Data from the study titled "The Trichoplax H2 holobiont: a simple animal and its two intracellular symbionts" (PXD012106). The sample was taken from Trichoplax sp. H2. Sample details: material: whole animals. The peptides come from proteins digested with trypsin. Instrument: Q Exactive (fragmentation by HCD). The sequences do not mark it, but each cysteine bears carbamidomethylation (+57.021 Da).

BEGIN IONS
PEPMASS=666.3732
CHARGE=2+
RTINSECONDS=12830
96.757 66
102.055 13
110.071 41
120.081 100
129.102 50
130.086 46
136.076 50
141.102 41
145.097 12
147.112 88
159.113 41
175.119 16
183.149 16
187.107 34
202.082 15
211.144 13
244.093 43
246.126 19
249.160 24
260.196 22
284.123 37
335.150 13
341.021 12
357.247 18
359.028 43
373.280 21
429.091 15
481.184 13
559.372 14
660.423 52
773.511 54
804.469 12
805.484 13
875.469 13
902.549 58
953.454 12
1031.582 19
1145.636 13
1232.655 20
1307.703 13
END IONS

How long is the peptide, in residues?
Peptide length = 12 residues.

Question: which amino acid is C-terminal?
K = lysine.

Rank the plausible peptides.
* VSNEELTSVLLK [99%]

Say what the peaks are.
102.06 (E immonium); 129.10 (y1-H2O); 130.09 (y1-NH3); 147.11 (y1); 159.11 (a2); 187.11 (b2); 202.08 (int. SN); 244.09 (int. NE); 260.20 (y2); 284.12 (b3-NH3); 373.28 (y3); 559.37 (y5); 660.42 (y6); 773.51 (y7); 902.55 (y8); 1031.58 (y9); 1145.64 (y10); 1232.66 (y11)